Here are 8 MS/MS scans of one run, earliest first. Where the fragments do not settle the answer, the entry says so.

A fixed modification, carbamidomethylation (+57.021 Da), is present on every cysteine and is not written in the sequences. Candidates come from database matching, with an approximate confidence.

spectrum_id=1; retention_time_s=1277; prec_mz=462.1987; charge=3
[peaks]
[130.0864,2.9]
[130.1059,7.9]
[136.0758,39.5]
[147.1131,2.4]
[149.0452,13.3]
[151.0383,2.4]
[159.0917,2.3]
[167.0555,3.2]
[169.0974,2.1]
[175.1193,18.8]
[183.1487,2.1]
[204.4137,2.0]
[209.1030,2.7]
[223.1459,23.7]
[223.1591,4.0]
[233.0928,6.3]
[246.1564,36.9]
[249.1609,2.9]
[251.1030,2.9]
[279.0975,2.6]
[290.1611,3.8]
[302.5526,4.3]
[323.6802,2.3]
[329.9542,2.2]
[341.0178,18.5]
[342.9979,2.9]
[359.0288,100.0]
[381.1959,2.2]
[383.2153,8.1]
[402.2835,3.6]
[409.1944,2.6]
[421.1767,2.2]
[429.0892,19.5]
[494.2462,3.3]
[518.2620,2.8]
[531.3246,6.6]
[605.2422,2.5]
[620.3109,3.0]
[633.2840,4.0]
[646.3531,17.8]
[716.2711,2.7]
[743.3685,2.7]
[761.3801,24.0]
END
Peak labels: none
Best candidate: none found

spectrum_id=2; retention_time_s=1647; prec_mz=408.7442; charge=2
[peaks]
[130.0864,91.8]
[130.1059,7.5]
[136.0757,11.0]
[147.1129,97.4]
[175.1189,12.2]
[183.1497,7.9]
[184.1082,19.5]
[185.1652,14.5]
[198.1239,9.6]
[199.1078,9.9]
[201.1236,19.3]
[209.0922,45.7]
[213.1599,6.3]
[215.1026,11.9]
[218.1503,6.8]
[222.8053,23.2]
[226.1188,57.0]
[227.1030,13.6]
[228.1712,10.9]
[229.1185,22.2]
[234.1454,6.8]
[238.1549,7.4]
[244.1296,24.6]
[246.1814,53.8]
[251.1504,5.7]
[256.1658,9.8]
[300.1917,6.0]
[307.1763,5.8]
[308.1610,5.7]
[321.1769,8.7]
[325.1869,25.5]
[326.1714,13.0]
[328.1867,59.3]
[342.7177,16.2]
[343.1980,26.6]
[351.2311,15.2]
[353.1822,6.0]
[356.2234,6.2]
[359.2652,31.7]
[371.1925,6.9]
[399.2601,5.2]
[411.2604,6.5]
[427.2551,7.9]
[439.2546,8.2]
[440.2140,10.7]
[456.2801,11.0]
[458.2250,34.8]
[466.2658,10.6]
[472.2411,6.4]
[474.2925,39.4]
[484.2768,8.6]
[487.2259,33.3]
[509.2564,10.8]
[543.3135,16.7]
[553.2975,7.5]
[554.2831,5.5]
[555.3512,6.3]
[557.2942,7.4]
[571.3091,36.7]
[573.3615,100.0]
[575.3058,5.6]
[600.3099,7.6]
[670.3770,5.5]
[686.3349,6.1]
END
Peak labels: y1 +K 147.1129, y2 +V 246.1814, y3 +I 359.2652, y4 +D 474.2925, y5 +V 573.3615, y6^2 +K 351.2311, b2 +DK 244.1296, b3 +V 343.1980, b4 +D 458.2250, b5 +I 571.3091, b6 +V 670.3770, y1-17 130.0864, y2-18 228.1712, y4-18 456.2801, y5-18 555.3512, y6-17^2 342.7177, b2-18 226.1188, b2-17 227.1030, b3-18 325.1869, b3-17 326.1714, b4-18 440.2140, b5-18 553.2975, b5-17 554.2831, a5 543.3135, internal IV-28 185.1652, internal DI-28 201.1236, internal IV 213.1599, internal VD 215.1026, internal DI 229.1185, internal VDI 328.1867, internal VDIV 427.2551
Best candidate: DKVDIVK (confidence 98%)

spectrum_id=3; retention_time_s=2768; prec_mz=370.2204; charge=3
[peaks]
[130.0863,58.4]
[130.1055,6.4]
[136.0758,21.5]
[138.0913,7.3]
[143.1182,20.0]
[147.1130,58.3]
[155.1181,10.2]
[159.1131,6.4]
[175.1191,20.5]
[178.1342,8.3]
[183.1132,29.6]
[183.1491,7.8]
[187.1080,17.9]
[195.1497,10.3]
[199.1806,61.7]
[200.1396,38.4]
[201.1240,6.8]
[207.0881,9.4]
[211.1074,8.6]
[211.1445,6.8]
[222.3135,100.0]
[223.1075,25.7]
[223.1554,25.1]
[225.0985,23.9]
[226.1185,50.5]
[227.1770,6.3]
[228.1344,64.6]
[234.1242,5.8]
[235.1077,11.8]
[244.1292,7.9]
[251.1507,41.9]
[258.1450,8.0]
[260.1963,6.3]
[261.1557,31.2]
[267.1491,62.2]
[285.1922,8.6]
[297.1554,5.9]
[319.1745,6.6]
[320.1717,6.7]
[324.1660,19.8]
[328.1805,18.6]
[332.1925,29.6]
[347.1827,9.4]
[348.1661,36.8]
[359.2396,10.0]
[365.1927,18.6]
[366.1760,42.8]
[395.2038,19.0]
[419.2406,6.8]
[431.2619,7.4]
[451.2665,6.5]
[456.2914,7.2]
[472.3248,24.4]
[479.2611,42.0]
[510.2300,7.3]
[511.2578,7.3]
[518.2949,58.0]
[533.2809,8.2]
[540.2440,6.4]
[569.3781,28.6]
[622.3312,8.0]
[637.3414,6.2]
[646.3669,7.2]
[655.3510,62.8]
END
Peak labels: y1 +K 147.1130, y2 +N 261.1557, y3 +A 332.1925, y4 +V 431.2619, y5 +S 518.2949, y6 +H 655.3510, y6^2 328.1805, b2 +LL 227.1770, y1-17 130.0863, y2-17 244.1292, y6-18 637.3414, y6-18^2 319.1745, a2 199.1806, internal SVA 258.1450, internal HSV 324.1660, internal NLH 365.1927, internal HSVA 395.2038
Best candidate: LLNLHSVANK (confidence 98%)

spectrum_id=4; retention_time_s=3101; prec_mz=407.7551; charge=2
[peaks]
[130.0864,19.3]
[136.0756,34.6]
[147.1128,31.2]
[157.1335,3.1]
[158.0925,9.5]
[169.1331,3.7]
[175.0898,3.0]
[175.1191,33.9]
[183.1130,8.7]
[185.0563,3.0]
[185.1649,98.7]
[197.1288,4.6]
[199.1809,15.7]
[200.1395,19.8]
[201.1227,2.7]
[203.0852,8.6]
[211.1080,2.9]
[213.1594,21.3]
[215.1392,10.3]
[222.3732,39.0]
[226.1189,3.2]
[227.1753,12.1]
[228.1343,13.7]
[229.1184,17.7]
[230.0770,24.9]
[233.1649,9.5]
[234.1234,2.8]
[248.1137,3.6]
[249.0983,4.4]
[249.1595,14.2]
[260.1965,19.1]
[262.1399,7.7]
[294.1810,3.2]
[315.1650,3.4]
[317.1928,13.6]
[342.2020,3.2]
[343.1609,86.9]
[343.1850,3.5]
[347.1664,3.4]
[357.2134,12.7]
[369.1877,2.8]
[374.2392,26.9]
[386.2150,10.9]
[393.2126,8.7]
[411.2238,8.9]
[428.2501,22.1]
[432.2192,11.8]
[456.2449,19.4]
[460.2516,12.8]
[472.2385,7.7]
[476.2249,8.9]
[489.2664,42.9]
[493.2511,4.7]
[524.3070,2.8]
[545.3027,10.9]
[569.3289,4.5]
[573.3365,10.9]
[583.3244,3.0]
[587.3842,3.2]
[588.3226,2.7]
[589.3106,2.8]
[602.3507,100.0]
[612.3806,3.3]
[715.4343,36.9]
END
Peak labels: y1 +K 147.1128, y2 +I 260.1965, y3 +N 374.2392, y4 +D 489.2664, y5 +I 602.3507, y6 +L 715.4343, b2 +VL 213.1594, y1-17 130.0864, y3-17 357.2134, y4-17 472.2385, a2 185.1649, internal LI-28 199.1809, internal NI-28 200.1395, internal ID-28 201.1227, internal LI 227.1753, internal NI 228.1343, internal ID 229.1184, internal DN 230.0770, internal LID 342.2020, internal IDN 343.1609, internal LIDN 456.2449
Best candidate: VLIDNIK (confidence 95%)

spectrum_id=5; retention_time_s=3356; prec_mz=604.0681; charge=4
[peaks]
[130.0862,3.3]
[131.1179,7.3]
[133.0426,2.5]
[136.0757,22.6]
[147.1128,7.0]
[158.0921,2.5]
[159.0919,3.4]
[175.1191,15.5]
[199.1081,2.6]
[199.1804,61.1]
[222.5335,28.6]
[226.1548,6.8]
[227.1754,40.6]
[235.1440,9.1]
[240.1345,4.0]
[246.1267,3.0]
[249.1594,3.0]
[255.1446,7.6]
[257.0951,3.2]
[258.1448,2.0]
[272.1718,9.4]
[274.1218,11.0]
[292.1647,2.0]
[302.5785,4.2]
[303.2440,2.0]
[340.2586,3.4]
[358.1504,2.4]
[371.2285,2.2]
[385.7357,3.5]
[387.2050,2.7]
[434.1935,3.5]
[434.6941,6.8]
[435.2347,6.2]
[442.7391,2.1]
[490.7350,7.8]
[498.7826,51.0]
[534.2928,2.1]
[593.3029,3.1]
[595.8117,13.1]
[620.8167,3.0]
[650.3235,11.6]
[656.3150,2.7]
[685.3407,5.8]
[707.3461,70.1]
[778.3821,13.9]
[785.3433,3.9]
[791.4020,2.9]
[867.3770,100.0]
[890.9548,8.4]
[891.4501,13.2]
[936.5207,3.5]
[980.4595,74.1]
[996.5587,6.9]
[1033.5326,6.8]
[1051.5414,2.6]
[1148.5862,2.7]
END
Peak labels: y1 +R 175.1191, y2 +P 272.1718, y6^2 385.7357, y8 +PE 996.5587, y8^2 498.7826, y10^2 +ED 620.8167, y11^2 +E 685.3407, y12^2 +W 778.3821, y14^2 +PK 890.9548, y1-17 158.0921, y2-17 255.1446, y18-18^2 1148.5862, a2 235.1440, internal KEL 371.2285, internal YKEL 534.2928, internal PKWEED 785.3433, immonium Y 136.0757, immonium W 159.0919, y14^2 M+1 891.4501
Best candidate: VYKELPKWEEDPELQTRPR (confidence 90%)

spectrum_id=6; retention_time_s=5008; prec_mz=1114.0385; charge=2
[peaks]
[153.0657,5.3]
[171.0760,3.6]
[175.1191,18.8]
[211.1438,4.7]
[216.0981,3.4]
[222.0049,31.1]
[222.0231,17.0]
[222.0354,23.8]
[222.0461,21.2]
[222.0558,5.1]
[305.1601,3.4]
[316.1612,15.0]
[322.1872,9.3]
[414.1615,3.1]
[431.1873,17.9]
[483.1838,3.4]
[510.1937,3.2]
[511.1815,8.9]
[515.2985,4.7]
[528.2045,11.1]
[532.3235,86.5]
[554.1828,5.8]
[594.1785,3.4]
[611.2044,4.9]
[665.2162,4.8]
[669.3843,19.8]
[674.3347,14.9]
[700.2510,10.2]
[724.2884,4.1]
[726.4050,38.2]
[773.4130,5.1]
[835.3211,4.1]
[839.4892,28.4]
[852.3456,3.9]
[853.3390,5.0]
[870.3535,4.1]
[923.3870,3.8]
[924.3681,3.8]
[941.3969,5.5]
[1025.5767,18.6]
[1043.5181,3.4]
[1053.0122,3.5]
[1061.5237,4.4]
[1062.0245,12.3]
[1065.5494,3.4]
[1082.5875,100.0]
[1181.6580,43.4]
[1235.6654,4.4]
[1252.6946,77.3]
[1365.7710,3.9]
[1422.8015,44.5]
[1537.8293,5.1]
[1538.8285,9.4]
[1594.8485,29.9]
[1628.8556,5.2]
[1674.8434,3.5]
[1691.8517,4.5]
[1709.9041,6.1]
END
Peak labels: none
Best candidate: unknown

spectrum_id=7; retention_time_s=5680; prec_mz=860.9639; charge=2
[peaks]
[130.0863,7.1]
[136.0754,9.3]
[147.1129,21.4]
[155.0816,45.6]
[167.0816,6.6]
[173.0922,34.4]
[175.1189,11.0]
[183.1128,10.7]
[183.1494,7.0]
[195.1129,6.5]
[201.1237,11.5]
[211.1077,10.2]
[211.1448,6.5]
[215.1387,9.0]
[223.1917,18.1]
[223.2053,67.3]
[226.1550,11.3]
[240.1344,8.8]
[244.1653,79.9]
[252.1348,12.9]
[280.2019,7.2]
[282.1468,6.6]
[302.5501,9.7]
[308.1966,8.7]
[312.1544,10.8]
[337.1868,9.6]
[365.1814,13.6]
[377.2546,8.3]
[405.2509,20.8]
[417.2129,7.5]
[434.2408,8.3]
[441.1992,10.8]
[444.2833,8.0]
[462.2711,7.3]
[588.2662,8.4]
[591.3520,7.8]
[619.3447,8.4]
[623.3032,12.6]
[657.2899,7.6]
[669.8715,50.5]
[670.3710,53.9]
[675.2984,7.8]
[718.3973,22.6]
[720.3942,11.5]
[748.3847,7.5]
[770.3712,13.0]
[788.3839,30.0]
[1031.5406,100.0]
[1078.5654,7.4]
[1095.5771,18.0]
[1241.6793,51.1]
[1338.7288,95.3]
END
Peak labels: y1 +K 147.1129, y2 +P 244.1653, y4 +SL 444.2833, y5 +F 591.3520, y6 +E 720.3942, y9 +PVD 1031.5406, y11 +PI 1241.6793, y12 +P 1338.7288, y12^2 669.8715, y13^2 +P 718.3973, y1-17 130.0863, y2-18 226.1550, b2-18 211.1077, b4-18 365.1814, a2 201.1237, internal GP 155.0816, internal PI-28 183.1494, internal PP 195.1129, internal PI 211.1448, internal GPP 252.1348, internal PPI 308.1966, internal PVD 312.1544, internal PPPI 405.2509, internal PVDE 441.1992, internal PVDEF 588.2662, internal PPIPVD 619.3447, internal PVDEFS 675.2984, y12^2 M+1 670.3710
Best candidate: EVGPPPIPVDEFSLPK (confidence 99%)

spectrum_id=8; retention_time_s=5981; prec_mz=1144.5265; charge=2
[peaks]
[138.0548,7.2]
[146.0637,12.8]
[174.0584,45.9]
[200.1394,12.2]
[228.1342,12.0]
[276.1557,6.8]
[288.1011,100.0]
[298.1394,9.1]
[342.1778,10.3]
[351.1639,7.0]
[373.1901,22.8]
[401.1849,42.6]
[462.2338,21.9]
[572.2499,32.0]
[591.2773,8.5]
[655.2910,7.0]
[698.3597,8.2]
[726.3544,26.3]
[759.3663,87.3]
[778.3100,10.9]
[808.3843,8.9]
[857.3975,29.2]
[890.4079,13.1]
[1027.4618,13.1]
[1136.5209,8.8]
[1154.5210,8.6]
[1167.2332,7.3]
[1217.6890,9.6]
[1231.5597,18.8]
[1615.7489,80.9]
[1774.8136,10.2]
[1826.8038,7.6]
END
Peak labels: none
Best candidate: unknown

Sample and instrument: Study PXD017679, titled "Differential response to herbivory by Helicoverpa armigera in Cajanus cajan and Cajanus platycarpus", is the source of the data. Taxon: Cajanus cajan. Sample details: material: leaf. Digestion: trypsin. Run on Q Exactive HF.